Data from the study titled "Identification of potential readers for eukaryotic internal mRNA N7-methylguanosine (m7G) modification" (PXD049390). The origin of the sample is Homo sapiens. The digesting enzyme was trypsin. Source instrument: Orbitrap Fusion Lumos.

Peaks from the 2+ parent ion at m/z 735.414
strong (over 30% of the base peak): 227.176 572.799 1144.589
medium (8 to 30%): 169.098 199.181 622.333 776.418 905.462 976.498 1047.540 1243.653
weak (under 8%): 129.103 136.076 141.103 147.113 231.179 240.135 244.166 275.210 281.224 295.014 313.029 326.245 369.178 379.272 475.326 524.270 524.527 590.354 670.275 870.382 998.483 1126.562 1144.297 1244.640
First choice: LLVPAAEGEDSLKK 0.99
Matched intensity: 89%; Backbone bonds with an ion: 10 of 13; Species: Homo sapiens; Neutral mass: 1468.813 Da; Order not fixed by the main ion series: G8-E9, S11-L12
Labelled peaks: 129.103 [y1-H2O] | 141.103 [internal PA-CO] | 147.113 [y1] | 169.098 [internal PA] | 199.181 [a2] | 227.176 [b2] | 240.135 [internal PAA] | 275.210 [y2] | 326.245 [b3] | 369.178 [internal PAAE] | 475.326 [y4] | 524.270 [y10++] | 572.799 [y11++] | 590.354 [y5] | 622.333 [y12++] | 776.418 [y7] | 905.462 [y8] | 976.498 [y9] | 1047.540 [y10] | 1144.589 [y11] | 1243.653 [y12]